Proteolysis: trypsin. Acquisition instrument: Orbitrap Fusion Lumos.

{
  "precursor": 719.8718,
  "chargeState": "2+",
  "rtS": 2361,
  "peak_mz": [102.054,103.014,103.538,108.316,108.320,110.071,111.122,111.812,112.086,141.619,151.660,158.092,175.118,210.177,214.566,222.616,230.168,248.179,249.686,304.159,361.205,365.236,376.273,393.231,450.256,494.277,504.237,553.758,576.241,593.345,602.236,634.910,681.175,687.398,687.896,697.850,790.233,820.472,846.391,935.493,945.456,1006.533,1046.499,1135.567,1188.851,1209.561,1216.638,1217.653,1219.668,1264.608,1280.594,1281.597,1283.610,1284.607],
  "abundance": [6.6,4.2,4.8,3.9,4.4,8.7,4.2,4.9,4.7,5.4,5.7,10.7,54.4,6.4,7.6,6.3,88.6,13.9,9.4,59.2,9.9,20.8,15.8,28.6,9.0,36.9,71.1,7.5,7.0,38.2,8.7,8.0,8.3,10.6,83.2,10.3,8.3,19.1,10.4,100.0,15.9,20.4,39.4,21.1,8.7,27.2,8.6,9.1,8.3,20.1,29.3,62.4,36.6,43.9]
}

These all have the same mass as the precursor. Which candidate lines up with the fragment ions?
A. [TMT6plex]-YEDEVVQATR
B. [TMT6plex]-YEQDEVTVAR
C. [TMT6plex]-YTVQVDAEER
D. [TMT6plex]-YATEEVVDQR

C: [TMT6plex]-YTVQVDAEER. Matched b and y ion counts: 4 for A, 4 for B, 14 for C and 4 for D.

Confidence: confident, 99%
Fragment ions:
y1+	175.118
y2+	304.159
y4+	504.237
y7+	846.391
y8+	945.456
y9+	1046.499
b1+	393.231
b2+	494.277
b3+	593.345
b5+	820.472
b6+	935.493
b7+	1006.533
b8+	1135.567
b9+	1264.608
y1-NH3+	158.092
y5-NH3+	602.236
a1+	365.236
immonium E	102.054
immonium R-NH3	112.086
intact tag	230.168